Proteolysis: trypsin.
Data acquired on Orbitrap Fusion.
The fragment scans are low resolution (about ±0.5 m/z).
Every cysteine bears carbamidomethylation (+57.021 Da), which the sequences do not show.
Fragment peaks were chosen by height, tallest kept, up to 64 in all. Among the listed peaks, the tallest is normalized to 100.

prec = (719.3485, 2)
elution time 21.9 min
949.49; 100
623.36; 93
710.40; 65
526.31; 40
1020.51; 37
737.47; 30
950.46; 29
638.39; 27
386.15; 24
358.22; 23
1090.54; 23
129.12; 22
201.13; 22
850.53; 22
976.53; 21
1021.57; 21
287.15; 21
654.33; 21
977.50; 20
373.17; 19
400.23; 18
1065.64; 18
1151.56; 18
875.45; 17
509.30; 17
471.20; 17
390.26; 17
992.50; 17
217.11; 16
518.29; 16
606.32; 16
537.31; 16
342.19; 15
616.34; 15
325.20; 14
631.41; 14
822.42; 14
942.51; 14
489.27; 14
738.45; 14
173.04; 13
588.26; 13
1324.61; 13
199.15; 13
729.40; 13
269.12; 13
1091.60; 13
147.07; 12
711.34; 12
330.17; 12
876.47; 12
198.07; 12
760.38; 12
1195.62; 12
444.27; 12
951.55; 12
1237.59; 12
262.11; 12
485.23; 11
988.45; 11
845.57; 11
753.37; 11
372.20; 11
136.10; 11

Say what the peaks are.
{"147.07": "y1", "390.26": "y3", "518.29": "y4", "631.41": "y5", "760.38": "y6", "875.45": "y7", "976.53": "y8", "1090.54": "y9", "1237.59": "y10", "1324.61": "y11", "201.13": "b2", "129.12": "y1-H2O", "373.17": "y3-NH3", "330.17": "b3-H2O", "444.27": "b4-H2O", "173.04": "a2", "1020.51": "a9", "710.40": "parent-H2O 2+", "876.47": "y7 isotope", "1091.60": "y9 isotope"}

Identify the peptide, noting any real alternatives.
ISFNTDELQNEK
Confidence: near certain, 99%

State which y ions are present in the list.
y1, y3, y4, y5, y6, y7, y8, y9, y10 and y11.

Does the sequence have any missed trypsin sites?
No, none.

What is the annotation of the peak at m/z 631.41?
The annotation at m/z 631.41 is y5, which stands for the last 5 residues (LQNEK), charge 1+.

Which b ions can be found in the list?
b2.